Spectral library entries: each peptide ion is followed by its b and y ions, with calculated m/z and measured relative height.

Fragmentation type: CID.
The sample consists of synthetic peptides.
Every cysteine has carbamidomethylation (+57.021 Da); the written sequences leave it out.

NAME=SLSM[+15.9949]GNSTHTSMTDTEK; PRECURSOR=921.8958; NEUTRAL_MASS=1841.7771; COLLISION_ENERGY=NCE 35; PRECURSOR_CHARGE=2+
- 1696.679:10 b16
- 1642.668:4 y15
- 1567.636:3 b15
- 1466.589:36 b14
- 1408.601:25 y13
- 1351.579:15 y12
- 1351.562:15 b13
- 1250.514:19 b12
- 1237.536:30 y11
- 1150.505:51 y10
- 1119.474:8 b11
- 1049.457:48 y9
- 1032.442:22 b10
- 931.394:5 b9
- 848.843:1 b16++
- 821.838:100 y15++
- 811.350:49 y7
- 794.335:4 b8
- 784.322:4 b15++
- 778.322:27 y14++
- 733.798:1 b14++
- 724.318:15 y6
- 704.804:5 y13++
- 693.287:4 b7
- 676.293:5 y12++
- 676.284:5 b13++
- 625.761:2 b12++
- 606.255:4 b6
- 593.278:18 y5
- 575.756:4 y10++
- 560.240:2 b11++
- 525.232:2 y9++
- 516.724:1 b10++
- 492.230:9 y4
- 492.212:9 b5
- 377.203:25 y3
- 276.155:1 y2

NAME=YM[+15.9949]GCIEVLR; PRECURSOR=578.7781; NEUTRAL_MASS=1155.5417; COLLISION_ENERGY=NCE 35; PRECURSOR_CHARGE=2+
- 993.486:3 y8
- 982.437:5 b8
- 869.353:4 b7
- 846.450:100 y7
- 789.429:7 y6
- 770.285:5 b6
- 641.242:5 b5
- 629.398:11 y5
- 528.158:5 b4
- 516.314:20 y4
- 497.246:12 y8++
- 387.271:9 y3
- 368.127:3 b3
- 315.203:1 y5++
- 311.106:18 b2
- 288.203:9 y2
- 175.119:2 y1

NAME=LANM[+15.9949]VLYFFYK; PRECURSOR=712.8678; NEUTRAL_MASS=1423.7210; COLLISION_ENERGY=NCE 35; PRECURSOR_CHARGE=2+
- 1311.644:4 y10
- 1278.623:10 b10
- 1240.607:23 y9
- 1126.564:20 y8
- 1115.559:13 b9
- 979.529:73 y7
- 968.491:11 b8
- 880.460:94 y6
- 821.423:16 b7
- 767.376:81 y5
- 658.359:20 b6
- 656.326:23 y10++
- 620.807:100 y9++
- 604.313:58 y4
- 563.786:6 y8++
- 545.275:16 b5
- 490.268:1 y7++
- 457.245:31 y3
- 446.207:22 b4
- 384.192:1 y5++
- 310.176:13 y2
- 299.171:8 b3

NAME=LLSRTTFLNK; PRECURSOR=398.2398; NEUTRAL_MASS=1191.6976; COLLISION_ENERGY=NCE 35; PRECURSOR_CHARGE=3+
- 932.556:1 b8
- 819.472:1 b7
- 723.404:1 y6
- 672.404:1 b6
- 622.356:1 y5
- 571.356:1 b5
- 540.314:14 y9++
- 521.308:3 y4
- 483.772:100 y8++
- 470.309:1 b4
- 466.782:1 b8++
- 440.256:1 y7++
- 410.240:1 b7++
- 374.240:1 y3
- 362.205:1 y6++
- 336.706:1 b6++
- 314.207:1 b3
- 311.682:1 y5++
- 286.182:1 b5++
- 261.158:1 y4++
- 261.156:1 y2
- 235.658:1 b4++
- 227.175:7 b2
- 187.624:1 y3++
- 147.113:1 y1
- 131.081:1 y2++